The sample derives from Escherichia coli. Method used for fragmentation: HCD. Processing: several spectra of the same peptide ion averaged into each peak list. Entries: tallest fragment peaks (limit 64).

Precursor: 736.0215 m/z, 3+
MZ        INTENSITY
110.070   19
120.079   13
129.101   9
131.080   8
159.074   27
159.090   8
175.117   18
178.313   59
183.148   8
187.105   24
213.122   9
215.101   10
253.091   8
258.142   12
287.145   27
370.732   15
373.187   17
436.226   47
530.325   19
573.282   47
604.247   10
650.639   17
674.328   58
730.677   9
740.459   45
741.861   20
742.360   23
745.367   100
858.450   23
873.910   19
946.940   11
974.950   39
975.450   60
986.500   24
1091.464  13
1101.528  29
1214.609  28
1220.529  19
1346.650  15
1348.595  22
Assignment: TGVGFFDHMLDQIATHGGFR 0.99
PTMs: none | Molecular formula: C99H144N28O28S | Theoretical neutral mass: 2205.0426 Da | Intensity explained: 70% | Protein match: Histidine biosynthesis bifunctional protein HisB (hisB, P06987) | Residues: 196-215 | Taxon: Escherichia coli | Stretches of unproven order: T1-G2, G4-D7, H8-M9, G17-F19
Peak annotations: y1 175.12, y4 436.23, y5 573.28, y5^2 287.15, y6 674.33, y7 745.37, y7^2 373.19, y8 858.45, y9 986.50, y10 1101.53, y11 1214.61, y13^2 741.86, y17^2 974.95, b2 159.07, b3 258.14, b11 1220.53, b12 1348.60, a2 131.08, DH internal 253.09, imm(H) 110.07, imm(F) 120.08, y13^2 isotope 742.36, y17^2 isotope 975.45